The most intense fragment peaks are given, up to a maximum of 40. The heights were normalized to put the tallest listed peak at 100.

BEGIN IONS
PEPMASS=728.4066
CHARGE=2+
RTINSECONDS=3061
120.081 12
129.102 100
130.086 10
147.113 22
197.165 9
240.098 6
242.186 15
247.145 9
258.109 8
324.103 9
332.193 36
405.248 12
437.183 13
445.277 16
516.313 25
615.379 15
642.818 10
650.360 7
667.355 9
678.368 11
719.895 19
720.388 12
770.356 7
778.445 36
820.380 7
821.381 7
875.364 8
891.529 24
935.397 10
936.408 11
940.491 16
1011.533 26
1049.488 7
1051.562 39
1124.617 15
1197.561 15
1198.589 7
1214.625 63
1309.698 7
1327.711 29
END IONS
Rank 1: KLYC[Carbamidomethyl]IYVAIGQK
Match confidence: very high
Modified residues: carbamidomethylation on C4
Precursor mass error: +2.1 ppm
Explained intensity: 78%
Cleavages seen: 10 of 11
Protein match: ATP synthase F(1) complex subunit alpha, mitochondrial (Atp5f1a, Q03265)
Taxon: Mus musculus
Measured neutral mass: 1454.799 Da
Peak labels: 147.113 [y1], 332.193 [y3], 445.277 [y4], 516.313 [y5], 615.379 [y6], 778.445 [y7], 891.529 [y8], 1051.562 [y9], 1214.625 [y10], 1327.711 [y11], 242.186 [b2], 405.248 [b3], 678.368 [b5], 940.491 [b7], 1011.533 [b8], 1124.617 [b9], 1309.698 [b11], 129.102 [y1-H2O], 130.086 [y1-NH3], 719.895 [parent-NH3²⁺], 324.103 [internal YC[Carbamidomethyl]], 437.183 [internal LYC[Carbamidomethyl]]

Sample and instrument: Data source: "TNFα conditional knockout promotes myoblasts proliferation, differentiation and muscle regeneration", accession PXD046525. Taxon: Mus musculus. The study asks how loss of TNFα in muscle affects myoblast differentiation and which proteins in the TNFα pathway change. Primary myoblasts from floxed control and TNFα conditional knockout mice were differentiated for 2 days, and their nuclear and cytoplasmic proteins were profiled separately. Protein digestion was performed with trypsin. Mass spectrometer Orbitrap Exploris 480, fragmentation HCD.